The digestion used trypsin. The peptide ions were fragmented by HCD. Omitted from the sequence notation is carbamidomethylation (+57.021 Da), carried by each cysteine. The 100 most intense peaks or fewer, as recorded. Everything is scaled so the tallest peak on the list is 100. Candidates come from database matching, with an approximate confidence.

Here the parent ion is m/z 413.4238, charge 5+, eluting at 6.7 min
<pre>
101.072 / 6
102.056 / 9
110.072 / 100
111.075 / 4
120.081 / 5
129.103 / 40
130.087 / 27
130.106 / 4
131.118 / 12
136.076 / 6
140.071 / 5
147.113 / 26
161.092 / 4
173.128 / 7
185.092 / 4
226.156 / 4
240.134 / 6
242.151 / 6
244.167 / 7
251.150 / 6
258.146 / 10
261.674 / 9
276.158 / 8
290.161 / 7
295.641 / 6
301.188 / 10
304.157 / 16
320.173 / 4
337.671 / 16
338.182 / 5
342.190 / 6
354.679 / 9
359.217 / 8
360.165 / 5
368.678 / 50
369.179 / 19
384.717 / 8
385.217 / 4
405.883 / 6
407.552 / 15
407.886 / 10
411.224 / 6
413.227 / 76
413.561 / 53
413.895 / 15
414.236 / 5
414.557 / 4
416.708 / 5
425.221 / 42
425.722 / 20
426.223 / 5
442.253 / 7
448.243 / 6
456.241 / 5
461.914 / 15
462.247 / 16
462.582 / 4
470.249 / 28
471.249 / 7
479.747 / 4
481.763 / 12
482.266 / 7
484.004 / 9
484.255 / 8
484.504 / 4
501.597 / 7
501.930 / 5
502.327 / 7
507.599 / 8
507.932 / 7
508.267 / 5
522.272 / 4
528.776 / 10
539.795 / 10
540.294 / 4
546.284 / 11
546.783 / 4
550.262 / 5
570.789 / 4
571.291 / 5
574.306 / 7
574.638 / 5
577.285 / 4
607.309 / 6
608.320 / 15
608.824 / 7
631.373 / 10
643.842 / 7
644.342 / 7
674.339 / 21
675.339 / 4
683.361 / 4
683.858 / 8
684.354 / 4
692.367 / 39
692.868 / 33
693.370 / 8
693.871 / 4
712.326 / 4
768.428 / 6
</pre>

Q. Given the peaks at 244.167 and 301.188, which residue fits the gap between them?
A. Subtraction gives 57.021, which matches the residue mass of glycine (G) (57.021).

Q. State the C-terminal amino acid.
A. K, that is, lysine.

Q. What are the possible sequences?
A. LQTSLHPAHQDRLQHGPK
Reliability: confident
Could also be: n/a

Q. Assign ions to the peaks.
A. 101.072 = imm. Q, 110.072 = imm. H, 111.075 = imm. H 13C, 129.103 = y1-H2O, 130.087 = y1-NH3, 130.106 = y1-H2O 13C, 147.113 = y1, 226.156 = y2-H2O, 242.151 = b2, 244.167 = y2, 301.188 = y3, 320.173 = internal-SLH-H2O, 338.182 = internal-SLH, 385.217 = internal-DRL, 405.883 = y10^3+, 461.914 = y12^3+, 462.247 = b12^3+, 462.582 = b12^3+ 13C, 484.255 = b9-H2O^2+, 507.599 = y13^3+, 507.932 = y13^3+ 13C, 508.267 = y13^3+ 13C2, 539.795 = y9^2+, 540.294 = y9^2+ 13C, 574.306 = y15^3+, 574.638 = y15^3+ 13C, 608.320 = y10^2+, 608.824 = y10^2+ 13C, 643.842 = y11^2+, 644.342 = y11^2+ 13C, 683.361 = y12-H2O^2+, 683.858 = b12-H2O^2+, 684.354 = b12-H2O^2+ 13C, 692.367 = y12^2+, 692.868 = y12^2+ 13C, 693.370 = y12^2+ 13C2, 693.871 = y12^2+ 13C3